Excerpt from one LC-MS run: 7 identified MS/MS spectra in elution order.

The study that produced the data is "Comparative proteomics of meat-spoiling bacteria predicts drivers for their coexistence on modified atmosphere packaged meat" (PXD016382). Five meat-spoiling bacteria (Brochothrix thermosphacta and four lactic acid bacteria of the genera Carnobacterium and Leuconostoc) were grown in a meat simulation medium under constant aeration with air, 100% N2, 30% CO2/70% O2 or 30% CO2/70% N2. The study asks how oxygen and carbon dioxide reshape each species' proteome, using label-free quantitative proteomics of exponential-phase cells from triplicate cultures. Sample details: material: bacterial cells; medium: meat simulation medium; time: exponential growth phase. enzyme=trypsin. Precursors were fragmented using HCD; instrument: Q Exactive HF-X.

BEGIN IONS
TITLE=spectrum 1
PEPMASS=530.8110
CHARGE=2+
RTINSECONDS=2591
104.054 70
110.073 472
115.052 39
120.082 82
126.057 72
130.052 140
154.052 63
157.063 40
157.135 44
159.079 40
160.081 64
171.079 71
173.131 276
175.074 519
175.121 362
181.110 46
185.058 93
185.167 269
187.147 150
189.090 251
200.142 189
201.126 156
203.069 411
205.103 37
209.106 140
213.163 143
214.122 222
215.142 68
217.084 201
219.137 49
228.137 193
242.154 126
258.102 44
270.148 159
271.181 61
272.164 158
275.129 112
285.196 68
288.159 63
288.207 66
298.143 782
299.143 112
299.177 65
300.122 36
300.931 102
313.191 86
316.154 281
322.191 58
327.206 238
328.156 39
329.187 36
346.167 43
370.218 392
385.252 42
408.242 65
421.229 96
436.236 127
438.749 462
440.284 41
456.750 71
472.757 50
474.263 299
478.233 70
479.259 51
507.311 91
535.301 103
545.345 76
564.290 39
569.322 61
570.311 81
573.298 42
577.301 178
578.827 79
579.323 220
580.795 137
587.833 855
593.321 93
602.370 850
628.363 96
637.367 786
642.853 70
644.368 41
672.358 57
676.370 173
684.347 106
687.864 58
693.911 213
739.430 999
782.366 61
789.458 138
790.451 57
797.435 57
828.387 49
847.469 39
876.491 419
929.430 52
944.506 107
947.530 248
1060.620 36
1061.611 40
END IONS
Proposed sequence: TGILVVTSDR
ID confidence: fairly confident, 90%
Other possibilities: none
Modifications: none
Assigned peaks: b2+ = 159.079 | y1+ = 175.121 | b3+ = 272.164 | b4+ = 385.252 | y4+ = 478.233 | y5+ = 577.301 | y6+ = 676.370 | y7+ = 789.458
Likely co-fragmented peptide: DSLVNLAHHGASVIR/3 at m/z 530.30, with b2+ = 203.069 | y2+ = 288.207 | b3+ = 316.154 | y5+ = 545.345 | y6+ = 602.370 | y7+ = 739.430 | y8+ = 876.491 | y9+ = 947.530 | y10+ = 1060.620

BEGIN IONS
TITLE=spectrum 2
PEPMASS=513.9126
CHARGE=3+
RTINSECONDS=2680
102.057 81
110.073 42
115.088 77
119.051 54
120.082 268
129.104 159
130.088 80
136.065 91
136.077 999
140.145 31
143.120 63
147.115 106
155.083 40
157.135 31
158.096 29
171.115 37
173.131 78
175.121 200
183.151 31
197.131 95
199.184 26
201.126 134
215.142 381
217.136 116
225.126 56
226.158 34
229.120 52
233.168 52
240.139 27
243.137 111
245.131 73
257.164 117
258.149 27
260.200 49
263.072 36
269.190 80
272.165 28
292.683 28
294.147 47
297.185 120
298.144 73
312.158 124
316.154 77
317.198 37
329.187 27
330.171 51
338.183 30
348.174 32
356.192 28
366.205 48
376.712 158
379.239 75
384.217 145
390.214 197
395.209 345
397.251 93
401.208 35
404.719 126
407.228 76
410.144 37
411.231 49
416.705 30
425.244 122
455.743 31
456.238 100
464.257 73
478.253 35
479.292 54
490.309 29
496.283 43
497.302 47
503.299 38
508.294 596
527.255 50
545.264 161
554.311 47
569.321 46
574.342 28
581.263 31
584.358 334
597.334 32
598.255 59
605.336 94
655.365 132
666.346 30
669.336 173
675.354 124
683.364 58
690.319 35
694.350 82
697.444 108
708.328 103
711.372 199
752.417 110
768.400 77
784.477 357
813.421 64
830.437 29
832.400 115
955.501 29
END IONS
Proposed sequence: KEASEYYDM(ox)FLK
ID confidence: confident, 99%
Other possibilities: none
Modifications: oxidation on M9
Assigned peaks: E immonium = 102.057 | F immonium = 120.082 | y1-H2O+ = 129.104 | y1-NH3+ = 130.088 | Y immonium = 136.077 | y1+ = 147.115 | b2-H2O+ = 240.139 | b2+ = 258.149 | y2+ = 260.200 | b3-NH3+ = 312.158 | b3+ = 329.187 | internal DM(ox)F = 410.144 | y6++ = 416.705 | y4-CH4SO+ = 490.309 | b5-H2O+ = 527.255 | b5+ = 545.264 | y4+ = 554.311 | y5-CH4SO+ = 605.336 | y5+ = 669.336 | b6-H2O+ = 690.319 | b6+ = 708.328 | y6-CH4SO+ = 768.400 | y6+ = 832.400
Likely co-fragmented peptide: ELSLAPVAAR/2 at m/z 513.81, with y1+ = 175.121 | b2+ = 243.137 | y3+ = 317.198 | b3+ = 330.171 | y6+ = 584.358 | y7+ = 697.444 | y8+ = 784.477

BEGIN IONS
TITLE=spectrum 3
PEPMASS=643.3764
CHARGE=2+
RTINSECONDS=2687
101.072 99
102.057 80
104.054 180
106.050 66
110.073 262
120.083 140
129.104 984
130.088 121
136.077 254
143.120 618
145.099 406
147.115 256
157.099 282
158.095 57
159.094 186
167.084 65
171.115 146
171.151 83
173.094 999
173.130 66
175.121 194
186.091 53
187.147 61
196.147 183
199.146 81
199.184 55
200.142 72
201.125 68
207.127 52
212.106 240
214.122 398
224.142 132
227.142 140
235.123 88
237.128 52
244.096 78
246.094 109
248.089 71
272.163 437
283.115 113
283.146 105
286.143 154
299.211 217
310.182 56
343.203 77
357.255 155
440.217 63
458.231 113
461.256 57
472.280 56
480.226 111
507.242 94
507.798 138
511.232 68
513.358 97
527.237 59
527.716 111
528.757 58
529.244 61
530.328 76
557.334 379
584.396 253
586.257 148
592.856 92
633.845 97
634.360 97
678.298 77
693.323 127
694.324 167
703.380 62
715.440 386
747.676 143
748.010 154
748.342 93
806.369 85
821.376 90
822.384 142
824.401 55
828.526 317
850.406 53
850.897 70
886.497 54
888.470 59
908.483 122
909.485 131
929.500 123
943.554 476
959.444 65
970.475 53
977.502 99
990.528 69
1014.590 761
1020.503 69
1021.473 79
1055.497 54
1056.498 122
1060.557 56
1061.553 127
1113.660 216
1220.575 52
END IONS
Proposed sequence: TAVADLMARPLK
ID confidence: confident, 99%
Other possibilities: none
Modifications: none
Assigned peaks: M immonium = 104.054 | y1-H2O+ = 129.104 | y1-NH3+ = 130.088 | a2+ = 145.099 | y1+ = 147.115 | b2+ = 173.094 | b3+ = 272.163 | internal VAD = 286.143 | b4+ = 343.203 | y3+ = 357.255 | b5-H2O+ = 440.217 | b5+ = 458.231 | y8++ = 472.280 | y9++ = 507.798 | y4+ = 513.358 | y10++ = 557.334 | y5+ = 584.396 | y11++ = 592.856 | y6+ = 715.440 | y7+ = 828.526 | b9+ = 929.500 | y8+ = 943.554 | y9+ = 1014.590 | y10+ = 1113.660

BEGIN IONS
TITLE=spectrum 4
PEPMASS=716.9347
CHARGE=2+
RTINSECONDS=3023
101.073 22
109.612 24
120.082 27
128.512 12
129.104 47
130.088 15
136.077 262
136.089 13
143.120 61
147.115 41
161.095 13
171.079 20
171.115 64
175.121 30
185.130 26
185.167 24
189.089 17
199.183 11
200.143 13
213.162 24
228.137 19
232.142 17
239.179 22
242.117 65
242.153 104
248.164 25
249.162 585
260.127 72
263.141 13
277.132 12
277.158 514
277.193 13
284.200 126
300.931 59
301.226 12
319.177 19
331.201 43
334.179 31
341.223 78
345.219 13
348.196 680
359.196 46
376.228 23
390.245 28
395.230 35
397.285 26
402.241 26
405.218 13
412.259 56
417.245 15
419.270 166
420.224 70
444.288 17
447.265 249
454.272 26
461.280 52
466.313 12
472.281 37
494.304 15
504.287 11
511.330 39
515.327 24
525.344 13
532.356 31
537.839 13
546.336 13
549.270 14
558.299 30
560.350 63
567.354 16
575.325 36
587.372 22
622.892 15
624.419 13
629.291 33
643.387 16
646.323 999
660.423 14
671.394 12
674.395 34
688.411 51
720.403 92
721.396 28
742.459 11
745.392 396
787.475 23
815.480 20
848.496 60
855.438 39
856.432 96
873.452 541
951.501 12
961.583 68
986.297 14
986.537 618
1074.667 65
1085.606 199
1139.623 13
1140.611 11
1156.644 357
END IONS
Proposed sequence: TSAVLLKPIDFTK
ID confidence: fairly confident, 90%
Other possibilities: none
Modifications: none | Protein: Rhodanese-like domain-containing protein (KII88_07230, A0AB35G067) | Species: Leuconostoc gelidum
Assigned peaks: F immonium = 120.082 | y1-H2O+ = 129.104 | y1-NH3+ = 130.088 | y1+ = 147.115 | a2+ = 161.095 | b2-H2O+ = 171.079 | b2+ = 189.089 | b3-H2O+ = 242.117 | y2+ = 248.164 | b3+ = 260.127 | a4+ = 331.201 | b4+ = 359.196 | y3+ = 395.230 | a5+ = 444.288 | b5-H2O+ = 454.272 | b5+ = 472.281 | y9++ = 537.839 | b6-H2O+ = 567.354 | y10++ = 587.372 | y11++ = 622.892 | y6+ = 720.403 | y7+ = 848.496 | y8+ = 961.583 | y9+ = 1074.667

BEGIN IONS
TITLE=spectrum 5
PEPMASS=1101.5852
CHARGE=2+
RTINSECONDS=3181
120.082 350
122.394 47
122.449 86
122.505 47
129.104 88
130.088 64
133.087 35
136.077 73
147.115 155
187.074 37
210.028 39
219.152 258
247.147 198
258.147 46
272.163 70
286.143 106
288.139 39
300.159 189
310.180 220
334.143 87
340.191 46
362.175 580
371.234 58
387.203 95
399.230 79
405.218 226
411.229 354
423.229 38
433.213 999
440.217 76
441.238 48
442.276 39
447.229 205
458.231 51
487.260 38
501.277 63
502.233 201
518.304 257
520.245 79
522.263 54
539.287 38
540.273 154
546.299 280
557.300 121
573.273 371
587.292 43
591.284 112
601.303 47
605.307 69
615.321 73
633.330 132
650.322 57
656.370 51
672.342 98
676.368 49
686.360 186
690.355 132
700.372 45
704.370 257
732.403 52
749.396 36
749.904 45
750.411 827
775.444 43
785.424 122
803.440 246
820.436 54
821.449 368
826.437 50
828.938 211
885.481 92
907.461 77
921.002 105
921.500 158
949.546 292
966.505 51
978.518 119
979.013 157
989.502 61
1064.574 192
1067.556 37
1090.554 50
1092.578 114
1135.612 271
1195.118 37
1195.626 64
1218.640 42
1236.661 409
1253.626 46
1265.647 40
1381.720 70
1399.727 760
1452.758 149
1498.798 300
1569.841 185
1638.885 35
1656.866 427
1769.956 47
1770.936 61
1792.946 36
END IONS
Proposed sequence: FVDAISAVYTADKAPLETYK
ID confidence: confident, 99%
Other possibilities: none
Modifications: none
Assigned peaks: F immonium = 120.082 | y1-H2O+ = 129.104 | y1-NH3+ = 130.088 | Y immonium = 136.077 | y1+ = 147.115 | internal DA = 187.074 | a2+ = 219.152 | b2+ = 247.147 | internal SAV = 258.147 | internal AIS = 272.163 | internal VDA = 286.143 | internal DAI = 300.159 | y2+ = 310.180 | internal PLE = 340.191 | b3+ = 362.175 | internal ISAV = 371.234 | internal VDAI = 399.230 | a4+ = 405.218 | y3+ = 411.229 | b4+ = 433.213 | internal PLET = 441.238 | a5+ = 518.304 | y4-H2O+ = 522.263 | y4+ = 540.273 | b5+ = 546.299 | b6-H2O+ = 615.321 | b6+ = 633.330 | b7-H2O+ = 686.360 | y12++ = 700.372 | b7+ = 704.370 | y6-H2O+ = 732.403 | y13++ = 749.904 | y6+ = 750.411 | a8+ = 775.444 | y14++ = 785.424 | b8+ = 803.440 | y7+ = 821.449 | y15++ = 828.938 | y16++ = 885.481 | y17++ = 921.002 | y17++ 13C = 921.500 | y8+ = 949.546 | b9+ = 966.505 | y18++ = 978.518 | y18++ 13C = 979.013 | y9+ = 1064.574 | b10+ = 1067.556 | p-H2O++ = 1092.578 | y10+ = 1135.612 | y11+ = 1236.661 | b12+ = 1253.626 | b13+ = 1381.720 | y12+ = 1399.727 | b14+ = 1452.758 | y13+ = 1498.798 | y14+ = 1569.841 | y15+ = 1656.866 | y16+ = 1769.956

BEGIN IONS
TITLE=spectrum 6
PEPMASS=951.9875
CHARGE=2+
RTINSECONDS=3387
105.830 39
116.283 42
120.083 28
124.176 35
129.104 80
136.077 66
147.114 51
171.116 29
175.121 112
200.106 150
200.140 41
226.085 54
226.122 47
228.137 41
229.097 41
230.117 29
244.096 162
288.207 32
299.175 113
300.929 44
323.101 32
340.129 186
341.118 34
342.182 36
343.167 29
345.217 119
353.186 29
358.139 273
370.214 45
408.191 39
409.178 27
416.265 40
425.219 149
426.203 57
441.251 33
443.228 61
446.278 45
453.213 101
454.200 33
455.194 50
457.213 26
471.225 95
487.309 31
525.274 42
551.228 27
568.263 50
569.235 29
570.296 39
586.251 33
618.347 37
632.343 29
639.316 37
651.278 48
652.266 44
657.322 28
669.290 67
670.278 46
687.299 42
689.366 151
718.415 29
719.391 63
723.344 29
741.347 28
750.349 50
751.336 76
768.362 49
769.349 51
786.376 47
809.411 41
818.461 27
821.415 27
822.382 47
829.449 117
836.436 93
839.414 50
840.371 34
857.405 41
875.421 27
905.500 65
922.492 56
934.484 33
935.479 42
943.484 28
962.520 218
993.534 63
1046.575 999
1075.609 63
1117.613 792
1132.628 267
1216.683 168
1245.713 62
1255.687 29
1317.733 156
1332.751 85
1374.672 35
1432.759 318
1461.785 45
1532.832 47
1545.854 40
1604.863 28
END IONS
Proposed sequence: ENNIDTVAPLFGGEASLR
ID confidence: fairly confident, 90%
Other possibilities: none
Modifications: none
Assigned peaks: F immonium = 120.083 | internal VA = 171.116 | y1+ = 175.121 | internal NI-CO = 200.140 | b2-H2O+ = 226.085 | internal NI = 228.137 | internal NN = 229.097 | b2+ = 244.096 | y2+ = 288.207 | b3-H2O+ = 340.129 | internal NNI = 342.182 | internal NID = 343.167 | b3+ = 358.139 | a4+ = 443.228 | y4+ = 446.278 | b4-H2O+ = 453.213 | b4-NH3+ = 454.200 | internal NNID = 457.213 | b4+ = 471.225 | b5+ = 586.251 | y6+ = 632.343 | b6-H2O+ = 669.290 | b6-NH3+ = 670.278 | b6+ = 687.299 | y7+ = 689.366 | b7-H2O+ = 768.362 | b7-NH3+ = 769.349 | b7+ = 786.376 | y8+ = 836.436 | b8+ = 857.405 | p-NH3++ = 943.484 | y10+ = 1046.575 | y11+ = 1117.613 | y12+ = 1216.683 | y13+ = 1317.733 | y14+ = 1432.759 | y15+ = 1545.854
Likely co-fragmented peptide: AQVAAESLGLGSVTMAGALR/2 at m/z 951.52, with b2+ = 200.106 | b3+ = 299.175 | b4+ = 370.214 | y4+ = 416.265 | b5+ = 441.251 | b6+ = 570.296 | y6+ = 618.347 | y7+ = 719.391 | y8+ = 818.461 | y9+ = 905.500 | y10+ = 962.520 | y11+ = 1075.609 | y12+ = 1132.628 | y13+ = 1245.713 | y14+ = 1332.751 | y15+ = 1461.785 | y16+ = 1532.832

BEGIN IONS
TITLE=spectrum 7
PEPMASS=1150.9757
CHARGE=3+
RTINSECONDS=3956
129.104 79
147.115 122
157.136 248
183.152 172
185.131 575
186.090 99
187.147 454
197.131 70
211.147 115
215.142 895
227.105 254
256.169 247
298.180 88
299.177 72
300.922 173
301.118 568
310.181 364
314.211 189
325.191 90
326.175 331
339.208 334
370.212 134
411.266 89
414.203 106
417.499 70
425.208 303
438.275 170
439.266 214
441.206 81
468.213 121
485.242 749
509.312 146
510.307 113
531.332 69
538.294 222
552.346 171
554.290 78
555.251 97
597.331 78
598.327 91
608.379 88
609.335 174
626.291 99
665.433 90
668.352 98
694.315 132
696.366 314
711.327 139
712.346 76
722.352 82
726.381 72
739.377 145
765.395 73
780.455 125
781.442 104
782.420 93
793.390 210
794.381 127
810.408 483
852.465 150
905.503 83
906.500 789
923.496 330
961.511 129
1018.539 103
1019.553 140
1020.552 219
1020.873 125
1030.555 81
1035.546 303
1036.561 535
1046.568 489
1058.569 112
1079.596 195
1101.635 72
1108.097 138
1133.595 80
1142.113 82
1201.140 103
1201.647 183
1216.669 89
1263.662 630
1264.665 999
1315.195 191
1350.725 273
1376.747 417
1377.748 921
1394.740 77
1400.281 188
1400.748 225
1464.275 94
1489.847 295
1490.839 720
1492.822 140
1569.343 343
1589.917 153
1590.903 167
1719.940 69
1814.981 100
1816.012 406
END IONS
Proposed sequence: TIVPIQVAVESVVGHPQFVSFDAEKLEGSLVR
ID confidence: fairly confident, 90%
Other possibilities: none
Modifications: none | Protein: Small ribosomal subunit protein uS4 (rpsD, A0AB35G0T1) | Species: Leuconostoc gelidum
Assigned peaks: a2+ = 187.147 | b2-H2O+ = 197.131 | b2+ = 215.142 | b3+ = 314.211 | b4+ = 411.266 | y5+ = 531.332 | y17++ = 961.511 | y29+++ = 1046.568 | y19++ = 1058.569 | y30+++ = 1079.596 | y10+ = 1101.635 | y20++ = 1108.097 | y22++ = 1201.140 | y22++ 13C = 1201.647 | y11+ = 1216.669 | y24++ = 1315.195 | y25++ = 1350.725 | y26++ = 1400.281 | y27++ = 1464.275 | y29++ = 1569.343